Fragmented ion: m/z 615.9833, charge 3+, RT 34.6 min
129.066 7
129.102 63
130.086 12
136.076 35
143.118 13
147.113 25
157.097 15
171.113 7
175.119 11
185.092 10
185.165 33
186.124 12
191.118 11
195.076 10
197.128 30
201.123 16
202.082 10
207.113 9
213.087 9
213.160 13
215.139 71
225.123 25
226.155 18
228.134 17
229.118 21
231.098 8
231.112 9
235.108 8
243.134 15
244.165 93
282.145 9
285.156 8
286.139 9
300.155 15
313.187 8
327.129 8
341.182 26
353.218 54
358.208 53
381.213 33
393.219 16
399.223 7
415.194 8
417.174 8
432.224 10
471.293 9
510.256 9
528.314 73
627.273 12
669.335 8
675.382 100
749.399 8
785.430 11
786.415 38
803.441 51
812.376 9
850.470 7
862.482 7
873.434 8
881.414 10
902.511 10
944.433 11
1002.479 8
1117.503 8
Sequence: EIGVETGGSNVQFGINPK
Chance of being right: 0.99
Mods: none
Theoretical neutral mass: 1844.9268 Da
Precursor error: +0.7 ppm
Bonds covered: 11 of 17
Species: Aliivibrio salmonicida
Measured neutral mass: 1844.928 Da
Residues whose order the peaks leave open: E1-I2, E5-N10
Assigned peaks: 129.10 -> y(1)-H2O; 130.09 -> y(1)-NH3; 143.12 -> internal IG-CO; 147.11 -> y(1); 157.10 -> internal GV; 171.11 -> internal IG; 201.12 -> internal VE-CO; 202.08 -> internal SN; 213.09 -> internal ET-H2O; 215.14 -> a(2); 225.12 -> b(2)-H2O; 226.16 -> y(2)-H2O; 228.13 -> internal VQ; 229.12 -> internal VE; 231.10 -> internal ET; 243.13 -> b(2); 244.17 -> y(2); 282.15 -> b(3)-H2O; 285.16 -> internal GIN; 286.14 -> internal GVE; 300.16 -> b(3); 341.18 -> y(3)-NH3; 358.21 -> y(3); 381.21 -> b(4)-H2O; 399.22 -> b(4); 432.22 -> internal VQFG; 471.29 -> y(4); 510.26 -> b(5)-H2O; 528.31 -> y(5); 675.38 -> y(6); 786.42 -> y(7)-NH3; 803.44 -> y(7); 812.38 -> b(9)-H2O; 902.51 -> y(8); 944.43 -> b(10)

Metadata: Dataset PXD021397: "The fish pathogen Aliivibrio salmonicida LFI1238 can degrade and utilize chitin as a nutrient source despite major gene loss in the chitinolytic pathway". The sample derives from Aliivibrio salmonicida LFI1238. The study tests whether the fish pathogen Aliivibrio salmonicida LFI1238 can degrade and use chitin despite gene decay in its chitinolytic pathway. Proteomics was done on cultures grown on beta-chitin as the sole carbon source, split into supernatant, cell pellet and substrate-bound fractions, to detect the chitinase and lytic polysaccharide monooxygenases. Sample details: strain: LFI1238; medium: minimal medium with 1% beta-chitin as sole carbon source; time: mid-exponential phase. The proteins underwent trypsin digestion. MS instrument: Q Exactive | fragmentation: HCD.